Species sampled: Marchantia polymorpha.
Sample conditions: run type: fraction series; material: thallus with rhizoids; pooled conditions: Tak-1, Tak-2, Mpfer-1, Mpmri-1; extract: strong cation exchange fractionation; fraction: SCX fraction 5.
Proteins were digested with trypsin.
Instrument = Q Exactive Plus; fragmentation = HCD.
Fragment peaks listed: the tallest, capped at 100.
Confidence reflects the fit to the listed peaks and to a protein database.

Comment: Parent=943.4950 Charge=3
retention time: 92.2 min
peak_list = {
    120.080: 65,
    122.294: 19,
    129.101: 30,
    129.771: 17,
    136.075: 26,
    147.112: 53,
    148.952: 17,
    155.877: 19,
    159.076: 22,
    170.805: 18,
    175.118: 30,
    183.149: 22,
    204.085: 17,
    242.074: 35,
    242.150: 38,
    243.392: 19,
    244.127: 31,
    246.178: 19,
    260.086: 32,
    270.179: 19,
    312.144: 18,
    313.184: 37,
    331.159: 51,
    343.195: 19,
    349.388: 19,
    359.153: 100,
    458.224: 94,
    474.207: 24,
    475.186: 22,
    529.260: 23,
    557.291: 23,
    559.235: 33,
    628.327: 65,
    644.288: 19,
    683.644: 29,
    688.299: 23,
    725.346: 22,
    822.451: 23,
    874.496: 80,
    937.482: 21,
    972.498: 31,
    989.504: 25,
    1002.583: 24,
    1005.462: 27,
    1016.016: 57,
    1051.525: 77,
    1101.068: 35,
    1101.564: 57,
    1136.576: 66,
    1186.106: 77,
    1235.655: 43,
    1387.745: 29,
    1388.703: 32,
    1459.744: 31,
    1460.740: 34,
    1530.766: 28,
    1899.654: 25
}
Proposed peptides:
  DSGVVVAVASADDIAAANEAKPGFLDVVK 90%
Mods: none; Error: +1.0 ppm; Backbone bonds with an ion: 13 of 28; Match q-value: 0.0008; Measured neutral mass: 2827.463 Da; Residues the ladder does not order: D1-G3, A11-A16, A17-A20, P22-V27
Peak annotations: immonium F at 120.080, y1-H2O at 129.101, y1 at 147.112, int(AS) at 159.076, b3-H2O at 242.074, int(AVA) at 242.150, int(SGV) at 244.127, y2 at 246.178, b3 at 260.086, int(VVA) at 270.179, a4 at 331.159, int(SGVV) at 343.195, b4 at 359.153, b5 at 458.224, b6 at 557.291, b7 at 628.327, y8 at 874.496, precursor-H2O^3+ at 937.482, y19^2+ at 972.498, y9 at 1002.583, y20^2+ at 1016.016, y21^2+ at 1051.525, y22^2+ at 1101.068, y22^2+ 13C at 1101.564, y23^2+ at 1136.576, y24^2+ at 1186.106, y25^2+ at 1235.655, y13 at 1387.745